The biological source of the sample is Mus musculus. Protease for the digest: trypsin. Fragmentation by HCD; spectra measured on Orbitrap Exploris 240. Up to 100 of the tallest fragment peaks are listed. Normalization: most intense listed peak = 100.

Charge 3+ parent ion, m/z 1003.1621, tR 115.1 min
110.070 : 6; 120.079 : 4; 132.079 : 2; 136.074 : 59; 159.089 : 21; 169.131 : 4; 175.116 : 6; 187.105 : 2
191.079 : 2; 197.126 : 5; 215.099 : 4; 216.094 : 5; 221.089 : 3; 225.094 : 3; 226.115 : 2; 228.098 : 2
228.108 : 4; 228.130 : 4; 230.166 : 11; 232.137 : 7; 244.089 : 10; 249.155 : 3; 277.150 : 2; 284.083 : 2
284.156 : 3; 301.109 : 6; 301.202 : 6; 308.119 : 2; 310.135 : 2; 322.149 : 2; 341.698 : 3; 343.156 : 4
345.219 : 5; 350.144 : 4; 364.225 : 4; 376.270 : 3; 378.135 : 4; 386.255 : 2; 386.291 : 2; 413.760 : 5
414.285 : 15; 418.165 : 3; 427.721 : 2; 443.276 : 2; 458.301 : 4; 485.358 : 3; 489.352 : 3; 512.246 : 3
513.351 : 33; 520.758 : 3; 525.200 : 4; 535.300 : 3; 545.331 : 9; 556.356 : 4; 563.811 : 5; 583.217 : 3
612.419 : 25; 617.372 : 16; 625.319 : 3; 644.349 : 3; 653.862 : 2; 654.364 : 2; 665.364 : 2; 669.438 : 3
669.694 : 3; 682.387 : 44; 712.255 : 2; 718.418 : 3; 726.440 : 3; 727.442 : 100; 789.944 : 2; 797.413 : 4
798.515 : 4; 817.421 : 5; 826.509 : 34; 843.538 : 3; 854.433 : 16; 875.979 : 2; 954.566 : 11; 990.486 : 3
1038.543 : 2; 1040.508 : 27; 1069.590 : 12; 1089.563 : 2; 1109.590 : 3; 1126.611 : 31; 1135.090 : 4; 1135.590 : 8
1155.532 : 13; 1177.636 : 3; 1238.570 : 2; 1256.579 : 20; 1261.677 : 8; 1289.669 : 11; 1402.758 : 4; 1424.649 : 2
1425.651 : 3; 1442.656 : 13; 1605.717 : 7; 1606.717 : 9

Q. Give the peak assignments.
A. Imm-H 110.070, Imm-Y 136.074, Imm-W 159.089, y1 175.116, internal VD-CO 187.105, internal VD 215.099, internal QN[+0.9840]-CO 216.094, internal GY 221.089, internal HS 225.094, internal VQ 228.130, whole tag 230.166, y2 232.137, internal QN[+0.9840] 244.089, internal YL-CO 249.155, internal YL 277.150, internal QN[+0.9840]G 301.109, b1 301.202, internal YW-CO 322.149, y6 2+ 341.698, internal DVQ 343.156, y3 345.219, internal YW 350.144, a2 386.291, b2 414.285, y8 2+ 427.721, y4 458.301, a3 485.358, y9-NH3 2+ 512.246, b3 513.351, y9 2+ 520.758, y5 545.331, b4 612.419, y6-NH3 665.364, y6 682.387, b5 727.442, y7 797.413, a6 798.515, b6 826.509, y8 854.433, b7 954.566, y9 1040.508, b8 1069.590, b9-NH3 1109.590, b9 1126.611, y10 1155.532, y11-H2O 1238.570, y11 1256.579, a10 1261.677, b10 1289.669, b11 1402.758, y12-H2O 1424.649, y12-H2O isotope 1425.651, y12 1442.656, y13 1605.717, y13 isotope 1606.717

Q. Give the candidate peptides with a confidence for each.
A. [+229.1629]-ALVVDVQN[+0.9840]GYLYWTDWGDHSLIGR
Probability: 0.99

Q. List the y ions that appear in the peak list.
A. y1, y2, y3, y4, y5, y6, y7, y8, y9, y10, y11, y12 and y13.

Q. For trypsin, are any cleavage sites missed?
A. Zero missed sites.

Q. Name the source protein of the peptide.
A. Prolow-density lipoprotein receptor-related protein 1 (Lrp1, Q91ZX7), residues 3150 to 3173.